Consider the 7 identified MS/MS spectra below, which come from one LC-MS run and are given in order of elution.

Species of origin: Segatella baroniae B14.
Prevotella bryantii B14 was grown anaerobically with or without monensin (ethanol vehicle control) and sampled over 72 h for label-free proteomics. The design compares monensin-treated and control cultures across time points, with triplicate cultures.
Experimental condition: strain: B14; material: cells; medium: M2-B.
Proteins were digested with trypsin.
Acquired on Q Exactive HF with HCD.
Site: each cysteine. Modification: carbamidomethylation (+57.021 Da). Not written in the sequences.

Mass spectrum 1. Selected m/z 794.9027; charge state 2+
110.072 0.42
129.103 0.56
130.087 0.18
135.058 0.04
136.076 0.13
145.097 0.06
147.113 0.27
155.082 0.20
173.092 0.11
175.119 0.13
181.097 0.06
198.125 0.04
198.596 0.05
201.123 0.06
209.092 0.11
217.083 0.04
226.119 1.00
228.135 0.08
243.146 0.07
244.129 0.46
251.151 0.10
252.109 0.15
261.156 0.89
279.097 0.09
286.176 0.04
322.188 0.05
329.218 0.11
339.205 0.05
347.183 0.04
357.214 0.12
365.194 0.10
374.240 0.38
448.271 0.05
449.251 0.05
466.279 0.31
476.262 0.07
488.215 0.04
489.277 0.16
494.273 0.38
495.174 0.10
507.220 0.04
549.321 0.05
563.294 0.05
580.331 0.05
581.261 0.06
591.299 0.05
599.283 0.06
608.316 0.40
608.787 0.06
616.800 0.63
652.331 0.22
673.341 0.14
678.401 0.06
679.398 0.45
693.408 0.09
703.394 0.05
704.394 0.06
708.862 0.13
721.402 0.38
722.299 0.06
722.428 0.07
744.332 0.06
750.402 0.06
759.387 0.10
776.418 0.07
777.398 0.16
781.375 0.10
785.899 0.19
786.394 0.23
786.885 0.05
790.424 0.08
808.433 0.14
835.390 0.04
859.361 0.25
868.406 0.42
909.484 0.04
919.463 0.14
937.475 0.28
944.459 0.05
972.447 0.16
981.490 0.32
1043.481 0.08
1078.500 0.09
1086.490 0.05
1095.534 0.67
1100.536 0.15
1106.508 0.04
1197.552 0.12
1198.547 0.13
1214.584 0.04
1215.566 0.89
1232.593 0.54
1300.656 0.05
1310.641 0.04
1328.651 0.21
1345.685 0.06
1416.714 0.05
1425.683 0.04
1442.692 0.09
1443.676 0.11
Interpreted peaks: [(147.113, "y1"), (261.156, "y2"), (374.240, "y3"), (652.331, "y5"), (781.375, "y6"), (868.406, "y7"), (981.490, "y8"), (1095.534, "y9"), (1232.593, "y10"), (616.800, "y10(2+)"), (1345.685, "y11"), (673.341, "y11(2+)"), (1416.714, "y12"), (708.862, "y12(2+)"), (759.387, "y13(2+)"), (173.092, "b2"), (244.129, "b3"), (357.214, "b4"), (494.273, "b5"), (608.316, "b6"), (721.402, "b7"), (808.433, "b8"), (937.475, "b9"), (1100.536, "b10"), (1215.566, "b11"), (1328.651, "b12"), (1442.692, "b13"), (129.103, "y1-H2O"), (130.087, "y1-NH3"), (243.146, "y2-H2O"), (1078.500, "y9-NH3"), (1214.584, "y10-H2O"), (155.082, "b2-H2O"), (226.119, "b3-H2O"), (339.205, "b4-H2O"), (476.262, "b5-H2O"), (703.394, "b7-H2O"), (790.424, "b8-H2O"), (919.463, "b9-H2O"), (1197.552, "b11-H2O"), (1198.547, "b11-NH3"), (599.283, "b11-H2O(2+)"), (1310.641, "b12-H2O"), (145.097, "a2"), (329.218, "a4"), (466.279, "a5"), (693.408, "a7"), (909.484, "a9"), (1300.656, "a12"), (785.899, "p-H2O(2+)"), (786.394, "p-NH3(2+)"), (201.123, "internal-LS"), (217.083, "internal-SE"), (228.135, "internal-NL"), (251.151, "internal-LH"), (252.109, "internal-HN"), (279.097, "internal-YD"), (286.176, "internal-TAL"), (322.188, "internal-ALH"), (365.194, "internal-LHN"), (495.174, "internal-SEYD"), (110.072, "imm(H)"), (136.076, "imm(Y)")]
First choice: ATALHNLSEYDINK
Probability correct: 99%
Mods: none
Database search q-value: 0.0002
Species: Segatella baroniae

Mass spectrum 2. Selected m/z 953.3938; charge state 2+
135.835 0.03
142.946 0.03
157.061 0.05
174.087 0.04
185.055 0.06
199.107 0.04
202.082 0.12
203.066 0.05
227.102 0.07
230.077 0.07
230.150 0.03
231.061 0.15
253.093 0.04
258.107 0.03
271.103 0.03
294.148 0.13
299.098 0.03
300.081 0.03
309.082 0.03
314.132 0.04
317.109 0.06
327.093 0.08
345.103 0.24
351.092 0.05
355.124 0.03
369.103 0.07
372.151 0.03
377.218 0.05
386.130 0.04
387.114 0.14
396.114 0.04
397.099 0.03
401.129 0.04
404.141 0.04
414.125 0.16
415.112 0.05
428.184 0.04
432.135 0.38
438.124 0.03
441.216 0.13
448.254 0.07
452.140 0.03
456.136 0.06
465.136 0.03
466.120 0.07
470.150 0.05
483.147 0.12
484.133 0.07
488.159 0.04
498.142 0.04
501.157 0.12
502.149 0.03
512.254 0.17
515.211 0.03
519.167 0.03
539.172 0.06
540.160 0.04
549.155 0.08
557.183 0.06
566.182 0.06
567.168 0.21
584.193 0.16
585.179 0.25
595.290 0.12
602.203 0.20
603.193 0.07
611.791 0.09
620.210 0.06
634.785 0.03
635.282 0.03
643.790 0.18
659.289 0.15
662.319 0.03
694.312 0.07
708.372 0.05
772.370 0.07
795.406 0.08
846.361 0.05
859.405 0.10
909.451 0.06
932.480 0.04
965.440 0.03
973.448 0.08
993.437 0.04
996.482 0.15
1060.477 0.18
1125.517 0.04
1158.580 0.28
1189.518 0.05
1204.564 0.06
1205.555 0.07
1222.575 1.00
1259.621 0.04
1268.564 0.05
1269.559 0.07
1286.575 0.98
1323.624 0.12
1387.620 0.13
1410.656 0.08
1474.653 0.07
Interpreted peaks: [(294.148, "y2"), (441.216, "y3"), (512.254, "y4"), (659.289, "y5"), (772.370, "y6"), (859.405, "y7"), (973.448, "y8"), (1060.477, "y9"), (1189.518, "y10"), (1286.575, "y11"), (643.790, "y11(2+)"), (1387.620, "y12"), (694.312, "y12(2+)"), (1474.653, "y13"), (231.061, "b2"), (345.103, "b3"), (432.135, "b4"), (519.167, "b5"), (620.210, "b6"), (230.150, "y2-CH4SO"), (377.218, "y3-CH4SO"), (448.254, "y4-CH4SO"), (595.290, "y5-CH4SO"), (708.372, "y6-CH4SO"), (795.406, "y7-CH4SO"), (909.451, "y8-CH4SO"), (996.482, "y9-CH4SO"), (1125.517, "y10-CH4SO"), (1222.575, "y11-CH4SO"), (1268.564, "y11-H2O"), (611.791, "y11-CH4SO(2+)"), (634.785, "y11-H2O(2+)"), (635.282, "y11-NH3(2+)"), (1323.624, "y12-CH4SO"), (662.319, "y12-CH4SO(2+)"), (1410.656, "y13-CH4SO"), (327.093, "b3-H2O"), (414.125, "b4-H2O"), (415.112, "b4-NH3"), (501.157, "b5-H2O"), (602.203, "b6-H2O"), (603.193, "b6-NH3"), (203.066, "a2"), (317.109, "a3"), (404.141, "a4"), (174.087, "internal-NS-CO"), (199.107, "internal-TP"), (202.082, "internal-NS"), (227.102, "internal-PE"), (230.077, "internal-DN"), (314.132, "internal-PES"), (515.211, "internal-PESNS"), (1269.559, "y11-H2O+i")]
First choice: DDNSSTPESNSLM[+15.9949]AFM[+15.9949]K
Probability correct: 99%
Mods: oxidation on M13 and oxidation on M16
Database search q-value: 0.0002
Species: Segatella baroniae

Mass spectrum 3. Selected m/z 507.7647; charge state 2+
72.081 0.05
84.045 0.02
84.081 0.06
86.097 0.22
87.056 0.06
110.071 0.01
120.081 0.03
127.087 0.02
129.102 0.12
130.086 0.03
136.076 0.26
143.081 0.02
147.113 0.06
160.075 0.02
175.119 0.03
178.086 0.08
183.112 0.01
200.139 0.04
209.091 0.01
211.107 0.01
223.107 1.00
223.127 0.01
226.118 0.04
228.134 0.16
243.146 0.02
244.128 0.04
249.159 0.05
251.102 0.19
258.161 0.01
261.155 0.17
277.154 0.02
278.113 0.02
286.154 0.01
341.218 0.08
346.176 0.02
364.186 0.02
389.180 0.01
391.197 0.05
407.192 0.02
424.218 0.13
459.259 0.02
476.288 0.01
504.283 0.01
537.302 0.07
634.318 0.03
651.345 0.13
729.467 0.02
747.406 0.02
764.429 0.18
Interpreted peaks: [(147.113, "y1"), (261.155, "y2"), (424.218, "y3"), (537.302, "y4"), (651.345, "y5"), (764.429, "y6"), (251.102, "b2"), (364.186, "b3"), (129.102, "y1-H2O"), (130.086, "y1-NH3"), (243.146, "y2-H2O"), (244.128, "y2-NH3"), (407.192, "y3-NH3"), (634.318, "y5-NH3"), (747.406, "y6-NH3"), (346.176, "b3-H2O"), (223.107, "a2"), (200.139, "internal-LN-CO"), (228.134, "internal-LN"), (249.159, "internal-YL-CO"), (277.154, "internal-YL"), (278.113, "internal-YN"), (341.218, "internal-LNL"), (391.197, "internal-YLN"), (504.283, "internal-YLNL"), (84.081, "imm(K-NH3)"), (86.097, "imm(L/I)"), (87.056, "imm(N)"), (136.076, "imm(Y)")]
First choice: SYLNLYNK
Probability correct: 99%
Mods: none
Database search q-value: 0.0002
Species: Segatella baroniae

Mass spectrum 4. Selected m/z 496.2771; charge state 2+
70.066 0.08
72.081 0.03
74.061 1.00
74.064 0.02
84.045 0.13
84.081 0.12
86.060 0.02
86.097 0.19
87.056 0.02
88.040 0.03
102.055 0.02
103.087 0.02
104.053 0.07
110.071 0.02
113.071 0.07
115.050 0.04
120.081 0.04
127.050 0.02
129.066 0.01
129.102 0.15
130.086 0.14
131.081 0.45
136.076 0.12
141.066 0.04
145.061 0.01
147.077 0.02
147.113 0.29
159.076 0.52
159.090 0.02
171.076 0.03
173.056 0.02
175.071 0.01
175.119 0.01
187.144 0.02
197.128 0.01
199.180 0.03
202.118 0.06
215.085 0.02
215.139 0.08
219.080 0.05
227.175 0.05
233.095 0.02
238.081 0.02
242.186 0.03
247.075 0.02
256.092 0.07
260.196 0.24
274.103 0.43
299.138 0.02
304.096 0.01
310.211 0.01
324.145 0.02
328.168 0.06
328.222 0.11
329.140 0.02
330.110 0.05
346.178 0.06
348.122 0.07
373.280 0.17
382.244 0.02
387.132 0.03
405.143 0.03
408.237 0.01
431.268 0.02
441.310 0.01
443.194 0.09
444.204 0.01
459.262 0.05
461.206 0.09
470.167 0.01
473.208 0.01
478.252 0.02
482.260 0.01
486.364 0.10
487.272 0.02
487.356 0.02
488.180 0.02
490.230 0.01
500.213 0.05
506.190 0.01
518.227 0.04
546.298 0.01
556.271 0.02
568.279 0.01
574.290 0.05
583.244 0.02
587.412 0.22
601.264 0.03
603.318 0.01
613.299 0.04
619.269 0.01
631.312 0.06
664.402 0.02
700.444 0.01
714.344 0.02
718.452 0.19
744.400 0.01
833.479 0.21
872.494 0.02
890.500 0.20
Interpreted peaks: [(147.113, "y1"), (260.196, "y2"), (373.280, "y3"), (486.364, "y4"), (587.412, "y5"), (718.452, "y6"), (833.479, "y7"), (890.500, "y8"), (159.076, "b2"), (274.103, "b3"), (405.143, "b4"), (506.190, "b5"), (619.269, "b6"), (129.102, "y1-H2O"), (130.086, "y1-NH3"), (242.186, "y2-H2O"), (700.444, "y6-H2O"), (408.237, "y7-H2O(2+)"), (872.494, "y8-H2O"), (141.066, "b2-H2O"), (256.092, "b3-H2O"), (387.132, "b4-H2O"), (488.180, "b5-H2O"), (601.264, "b6-H2O"), (714.344, "b7-H2O"), (74.061, "a1"), (131.081, "a2"), (487.272, "p-H2O(2+)"), (145.061, "internal-GD-CO"), (173.056, "internal-GD"), (187.144, "internal-TL-CO"), (197.128, "internal-TL-H2O"), (199.180, "internal-LL-CO"), (215.085, "internal-MT-H2O"), (215.139, "internal-TL"), (219.080, "internal-DM-CO"), (227.175, "internal-LL"), (233.095, "internal-MT"), (247.075, "internal-DM"), (304.096, "internal-GDM"), (310.211, "internal-TLL-H2O"), (328.168, "internal-MTL-H2O"), (328.222, "internal-TLL"), (330.110, "internal-DMT-H2O"), (346.178, "internal-MTL"), (348.122, "internal-DMT"), (441.310, "internal-TLLL"), (459.262, "internal-MTLL"), (461.206, "internal-DMTL"), (84.081, "imm(K-NH3)"), (86.097, "imm(L/I)"), (88.040, "imm(D)"), (104.053, "imm(M)")]
First choice: TGDMTLLLK
Probability correct: 99%
Mods: none
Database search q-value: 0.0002
Species: Segatella baroniae

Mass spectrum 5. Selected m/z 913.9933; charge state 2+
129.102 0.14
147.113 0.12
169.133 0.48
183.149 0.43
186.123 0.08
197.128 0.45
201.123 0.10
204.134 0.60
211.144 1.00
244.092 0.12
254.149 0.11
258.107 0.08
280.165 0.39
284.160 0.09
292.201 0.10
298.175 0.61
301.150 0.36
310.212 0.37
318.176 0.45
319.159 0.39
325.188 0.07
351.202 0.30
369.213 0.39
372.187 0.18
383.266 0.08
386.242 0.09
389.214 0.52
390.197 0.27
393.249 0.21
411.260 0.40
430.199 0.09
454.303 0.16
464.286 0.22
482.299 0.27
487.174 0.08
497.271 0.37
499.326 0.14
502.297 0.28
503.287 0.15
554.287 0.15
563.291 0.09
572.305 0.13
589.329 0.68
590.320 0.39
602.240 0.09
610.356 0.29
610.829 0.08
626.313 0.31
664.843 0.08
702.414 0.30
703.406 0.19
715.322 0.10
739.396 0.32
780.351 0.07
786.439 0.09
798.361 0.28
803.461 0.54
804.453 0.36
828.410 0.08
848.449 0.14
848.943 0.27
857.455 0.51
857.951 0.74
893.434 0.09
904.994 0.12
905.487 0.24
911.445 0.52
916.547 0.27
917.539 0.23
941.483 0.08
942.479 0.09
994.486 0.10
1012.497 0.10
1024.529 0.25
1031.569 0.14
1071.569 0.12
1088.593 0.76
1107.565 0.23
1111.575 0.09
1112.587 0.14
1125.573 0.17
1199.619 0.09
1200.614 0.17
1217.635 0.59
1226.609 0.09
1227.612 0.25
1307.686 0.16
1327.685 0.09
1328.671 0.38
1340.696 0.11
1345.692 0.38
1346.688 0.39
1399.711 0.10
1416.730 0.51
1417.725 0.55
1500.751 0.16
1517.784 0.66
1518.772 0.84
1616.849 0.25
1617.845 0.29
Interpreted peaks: [(147.113, "y1"), (204.134, "y2"), (318.176, "y3"), (389.214, "y4"), (502.297, "y5"), (589.329, "y6"), (702.414, "y7"), (803.461, "y8"), (916.547, "y9"), (1031.569, "y10"), (1088.593, "y11"), (1217.635, "y12"), (1345.692, "y13"), (1416.730, "y14"), (1517.784, "y15"), (1616.849, "y16"), (857.455, "y17(2+)"), (211.144, "b2"), (310.212, "b3"), (411.260, "b4"), (482.299, "b5"), (610.356, "b6"), (739.396, "b7"), (911.445, "b9"), (1024.529, "b10"), (1125.573, "b11"), (129.102, "y1-H2O"), (186.123, "y2-H2O"), (301.150, "y3-NH3"), (372.187, "y4-NH3"), (572.305, "y6-NH3"), (786.439, "y8-NH3"), (1071.569, "y11-NH3"), (1199.619, "y12-H2O"), (1200.614, "y12-NH3"), (1327.685, "y13-H2O"), (1328.671, "y13-NH3"), (664.843, "y13-NH3(2+)"), (1399.711, "y14-NH3"), (1500.751, "y15-NH3"), (848.449, "y17-H2O(2+)"), (848.943, "y17-NH3(2+)"), (292.201, "b3-H2O"), (393.249, "b4-H2O"), (464.286, "b5-H2O"), (893.434, "b9-H2O"), (1107.565, "b11-H2O"), (1307.686, "b13-H2O"), (183.149, "a2"), (383.266, "a4"), (454.303, "a5"), (904.994, "p-H2O(2+)"), (905.487, "p-NH3(2+)"), (169.133, "internal-PV-CO"), (197.128, "internal-PV"), (201.123, "internal-VT"), (258.107, "internal-QE"), (280.165, "internal-PVT-H2O"), (298.175, "internal-PVT"), (369.213, "internal-PVTA"), (497.271, "internal-PVTAQ"), (626.313, "internal-PVTAQE"), (857.951, "y17(2+)+i"), (1346.688, "y13+i"), (1417.725, "y14+i"), (1617.845, "y16+i")]
First choice: IPVTAQEGDITLSLANGK
Probability correct: 99%
Mods: none
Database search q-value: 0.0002
Species: Segatella baroniae

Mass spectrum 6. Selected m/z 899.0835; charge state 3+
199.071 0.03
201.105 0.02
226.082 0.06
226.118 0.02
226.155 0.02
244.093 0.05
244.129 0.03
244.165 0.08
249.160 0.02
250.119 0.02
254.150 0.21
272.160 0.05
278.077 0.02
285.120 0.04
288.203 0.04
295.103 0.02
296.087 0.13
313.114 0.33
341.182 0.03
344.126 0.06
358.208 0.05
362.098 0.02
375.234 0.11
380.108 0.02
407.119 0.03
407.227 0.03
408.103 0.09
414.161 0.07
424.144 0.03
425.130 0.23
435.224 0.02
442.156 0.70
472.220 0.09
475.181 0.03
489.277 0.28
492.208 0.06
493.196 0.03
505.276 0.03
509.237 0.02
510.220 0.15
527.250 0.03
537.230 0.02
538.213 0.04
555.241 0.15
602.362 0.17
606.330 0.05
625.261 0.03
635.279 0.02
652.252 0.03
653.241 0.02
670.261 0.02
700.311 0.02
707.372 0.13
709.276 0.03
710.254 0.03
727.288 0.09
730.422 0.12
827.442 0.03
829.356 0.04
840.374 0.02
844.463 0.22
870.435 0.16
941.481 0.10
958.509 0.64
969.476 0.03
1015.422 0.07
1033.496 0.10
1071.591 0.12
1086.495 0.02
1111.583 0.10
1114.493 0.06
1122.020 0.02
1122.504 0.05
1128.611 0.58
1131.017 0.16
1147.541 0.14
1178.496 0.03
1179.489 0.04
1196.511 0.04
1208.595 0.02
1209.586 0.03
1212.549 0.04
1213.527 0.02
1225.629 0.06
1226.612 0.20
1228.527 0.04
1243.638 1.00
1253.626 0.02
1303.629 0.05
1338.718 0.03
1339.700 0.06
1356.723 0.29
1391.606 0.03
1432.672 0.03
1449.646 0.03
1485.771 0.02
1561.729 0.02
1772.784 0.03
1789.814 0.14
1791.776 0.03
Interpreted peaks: [(244.165, "y2"), (358.208, "y3"), (505.276, "y4"), (606.330, "y5"), (707.372, "y6"), (870.435, "y7"), (1033.496, "y8"), (1147.541, "y9"), (1303.629, "y11"), (1432.672, "y12"), (1561.729, "y13"), (1789.814, "y15"), (1131.017, "y19(2+)"), (1212.549, "y20(2+)"), (272.160, "b3"), (435.224, "b4"), (1449.646, "b13"), (226.155, "y2-H2O"), (341.182, "y3-NH3"), (1772.784, "y15-NH3"), (1122.020, "y19-H2O(2+)"), (1122.504, "y19-NH3(2+)"), (254.150, "b3-H2O"), (407.227, "a4")]
First choice: ASIYPMDKPMEEGVNYYTTFNPK
Probability correct: 99%
Mods: none
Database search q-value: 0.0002
Species: Segatella baroniae

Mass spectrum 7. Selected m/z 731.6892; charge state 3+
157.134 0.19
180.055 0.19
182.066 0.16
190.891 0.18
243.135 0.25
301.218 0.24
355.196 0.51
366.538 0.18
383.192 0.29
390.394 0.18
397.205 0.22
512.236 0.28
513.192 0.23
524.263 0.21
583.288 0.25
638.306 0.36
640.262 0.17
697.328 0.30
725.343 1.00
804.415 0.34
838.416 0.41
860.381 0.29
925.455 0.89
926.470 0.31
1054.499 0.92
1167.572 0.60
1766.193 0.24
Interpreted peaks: [(524.263, "y4"), (638.306, "y5"), (725.343, "y6"), (838.416, "y7"), (925.455, "y8"), (1054.499, "y9"), (1167.572, "y10"), (383.192, "b4"), (512.236, "b5"), (355.196, "a4"), (243.135, "internal-IE")]
First choice: [-17.0265]-QSAIEQDGTILESLSNAMFR
Probability correct: 90%
Mods: cyclisation to pyroglutamate on the N-terminus
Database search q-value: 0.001
Species: Segatella baroniae